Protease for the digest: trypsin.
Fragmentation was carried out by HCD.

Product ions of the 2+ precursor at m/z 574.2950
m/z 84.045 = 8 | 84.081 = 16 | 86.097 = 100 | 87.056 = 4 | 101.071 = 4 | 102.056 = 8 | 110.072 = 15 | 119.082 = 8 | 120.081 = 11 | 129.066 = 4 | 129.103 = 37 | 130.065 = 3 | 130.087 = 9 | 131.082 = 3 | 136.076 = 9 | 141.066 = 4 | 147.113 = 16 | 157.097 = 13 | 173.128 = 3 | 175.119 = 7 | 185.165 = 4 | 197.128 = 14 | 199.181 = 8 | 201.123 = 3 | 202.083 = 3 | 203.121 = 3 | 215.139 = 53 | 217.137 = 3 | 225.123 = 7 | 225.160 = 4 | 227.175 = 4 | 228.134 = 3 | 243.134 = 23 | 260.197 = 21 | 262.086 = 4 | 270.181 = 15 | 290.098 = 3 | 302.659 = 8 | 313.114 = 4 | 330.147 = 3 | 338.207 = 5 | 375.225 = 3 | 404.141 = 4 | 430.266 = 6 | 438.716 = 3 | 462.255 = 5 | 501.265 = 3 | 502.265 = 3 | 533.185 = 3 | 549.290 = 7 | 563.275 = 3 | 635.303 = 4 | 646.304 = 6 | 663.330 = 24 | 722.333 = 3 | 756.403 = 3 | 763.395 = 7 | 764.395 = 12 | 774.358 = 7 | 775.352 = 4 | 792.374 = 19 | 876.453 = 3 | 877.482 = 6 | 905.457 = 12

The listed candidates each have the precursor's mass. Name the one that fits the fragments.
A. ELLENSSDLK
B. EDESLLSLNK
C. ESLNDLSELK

The answer is A, ELLENSSDLK.

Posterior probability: 99%
Annotated peaks:
84.045 Imm-E-18
84.081 Imm-K-17
86.097 Imm-L/I
87.056 Imm-N
102.056 a1
129.103 y1-18
130.087 y1-17
147.113 y1
199.181 internal LL-28
202.083 internal NS
215.139 a2
225.123 b2-18
227.175 internal LL
243.134 b2
260.197 y2
290.098 internal SSD
338.207 b3-18
375.225 y3
404.141 internal NSSD
462.255 y4
501.265 y9-17^2
549.290 y5
646.304 y6-17
663.330 y6
774.358 y7-18
775.352 y7-17
792.374 y7
905.457 y8